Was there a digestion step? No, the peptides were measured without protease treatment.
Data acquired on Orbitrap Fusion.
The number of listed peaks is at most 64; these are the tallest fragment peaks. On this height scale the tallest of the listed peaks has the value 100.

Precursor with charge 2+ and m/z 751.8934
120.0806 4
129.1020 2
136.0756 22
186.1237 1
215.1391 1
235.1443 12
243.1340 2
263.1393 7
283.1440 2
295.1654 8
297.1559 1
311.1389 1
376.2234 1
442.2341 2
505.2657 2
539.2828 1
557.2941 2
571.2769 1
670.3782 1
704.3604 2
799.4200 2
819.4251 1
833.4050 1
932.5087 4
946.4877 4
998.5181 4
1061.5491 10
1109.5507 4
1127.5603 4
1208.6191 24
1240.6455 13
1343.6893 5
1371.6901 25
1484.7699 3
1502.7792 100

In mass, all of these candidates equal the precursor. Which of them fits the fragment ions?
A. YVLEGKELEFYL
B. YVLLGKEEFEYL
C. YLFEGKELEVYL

Answer: A, YVLEGKELEFYL.

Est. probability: 0.99
Assigned peaks:
120.0806,imm. F
136.0756,imm. Y
186.1237,int(GK)
215.1391,int(LE-CO)
235.1443,a2
243.1340,int(LE)
263.1393,b2
283.1440,int(FY-CO)
295.1654,y2
311.1389,int(FY)
376.2234,b3
442.2341,y3
505.2657,b4
571.2769,y4
819.4251,b7
932.5087,b8
998.5181,y8
1061.5491,b9
1109.5507,y9-H2O
1127.5603,y9
1208.6191,b10
1240.6455,y10
1343.6893,a11
1371.6901,b11
1502.7792,prec